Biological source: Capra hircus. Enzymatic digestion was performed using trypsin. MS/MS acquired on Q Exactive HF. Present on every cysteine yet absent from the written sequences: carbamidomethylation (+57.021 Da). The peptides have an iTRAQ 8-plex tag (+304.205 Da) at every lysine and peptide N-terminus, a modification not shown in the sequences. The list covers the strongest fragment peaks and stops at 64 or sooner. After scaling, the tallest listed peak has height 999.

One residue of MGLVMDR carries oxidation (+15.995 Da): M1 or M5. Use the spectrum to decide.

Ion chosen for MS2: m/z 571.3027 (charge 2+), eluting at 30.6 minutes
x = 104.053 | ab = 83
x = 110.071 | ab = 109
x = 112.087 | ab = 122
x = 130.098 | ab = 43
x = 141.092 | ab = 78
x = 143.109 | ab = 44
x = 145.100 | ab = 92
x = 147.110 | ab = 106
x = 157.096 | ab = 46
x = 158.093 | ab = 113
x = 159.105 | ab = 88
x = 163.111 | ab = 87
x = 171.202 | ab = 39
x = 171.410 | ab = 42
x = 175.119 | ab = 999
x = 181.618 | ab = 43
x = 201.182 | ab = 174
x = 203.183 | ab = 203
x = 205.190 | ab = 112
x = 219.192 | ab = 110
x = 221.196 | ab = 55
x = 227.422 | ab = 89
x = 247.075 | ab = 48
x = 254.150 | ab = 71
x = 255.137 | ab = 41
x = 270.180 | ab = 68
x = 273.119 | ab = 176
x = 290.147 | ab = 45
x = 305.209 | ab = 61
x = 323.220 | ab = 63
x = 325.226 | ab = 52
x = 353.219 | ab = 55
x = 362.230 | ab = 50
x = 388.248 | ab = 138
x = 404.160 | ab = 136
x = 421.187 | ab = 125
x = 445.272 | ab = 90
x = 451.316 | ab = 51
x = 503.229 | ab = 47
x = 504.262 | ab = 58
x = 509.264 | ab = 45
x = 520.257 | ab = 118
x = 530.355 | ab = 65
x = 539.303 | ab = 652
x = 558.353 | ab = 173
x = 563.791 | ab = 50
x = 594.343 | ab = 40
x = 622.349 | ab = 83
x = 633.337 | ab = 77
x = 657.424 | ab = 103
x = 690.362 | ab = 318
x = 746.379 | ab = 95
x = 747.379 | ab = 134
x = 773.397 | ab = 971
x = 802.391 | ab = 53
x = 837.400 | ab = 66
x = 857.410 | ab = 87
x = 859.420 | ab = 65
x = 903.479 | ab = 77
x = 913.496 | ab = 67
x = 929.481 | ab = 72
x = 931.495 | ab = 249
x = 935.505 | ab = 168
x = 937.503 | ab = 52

y3 at 421.187, y4 at 520.257 and y6 at 690.362: consistent with M1, not with M5. Modified at M1: M[Oxidation]GLVMDR.

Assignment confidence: very high, 99%
Fragment matches: 104.053 (immonium M), 112.087 (immonium R-17), 158.093 (y1-17), 175.119 (y1), 270.180 (GLV internal), 273.119 (y2-17), 290.147 (y2), 404.160 (y3-17), 421.187 (y3), 445.272 (b2-64), 503.229 (y4-17), 509.264 (b2), 520.257 (y4), 539.303 (precursor-64^2), 558.353 (b3-64), 622.349 (b3), 633.337 (y5), 657.424 (b4-64), 690.362 (y6)